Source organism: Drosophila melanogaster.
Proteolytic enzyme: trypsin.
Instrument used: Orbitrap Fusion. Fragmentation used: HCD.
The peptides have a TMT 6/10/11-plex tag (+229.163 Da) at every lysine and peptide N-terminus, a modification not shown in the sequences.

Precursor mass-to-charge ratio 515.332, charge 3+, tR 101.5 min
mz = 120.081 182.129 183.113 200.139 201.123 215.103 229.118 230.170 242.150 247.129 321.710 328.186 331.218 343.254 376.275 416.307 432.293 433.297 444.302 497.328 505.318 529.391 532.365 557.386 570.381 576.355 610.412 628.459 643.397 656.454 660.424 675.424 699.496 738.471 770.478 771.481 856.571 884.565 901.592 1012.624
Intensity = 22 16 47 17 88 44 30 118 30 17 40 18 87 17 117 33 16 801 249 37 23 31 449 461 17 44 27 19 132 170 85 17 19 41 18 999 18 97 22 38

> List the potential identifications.
TILVDLQVGK
Assignment confidence: 99%

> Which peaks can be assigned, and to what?
376.275 = y1, 433.297 = y2, 532.365 = y3, 660.424 = y4, 331.218 = b1, 444.302 = b2, 557.386 = b3, 656.454 = b4, 771.481 = b5, 884.565 = b6, 1012.624 = b7, 643.397 = y4-NH3, 416.307 = a2, 529.391 = a3, 628.459 = a4, 856.571 = a6, 201.123 = int DL-CO, 215.103 = int VD, 229.118 = int DL, 242.150 = int LQ, 328.186 = int LVD, 230.170 = tag ion

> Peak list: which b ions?
b1, b2, b3, b4, b5, b6 and b7.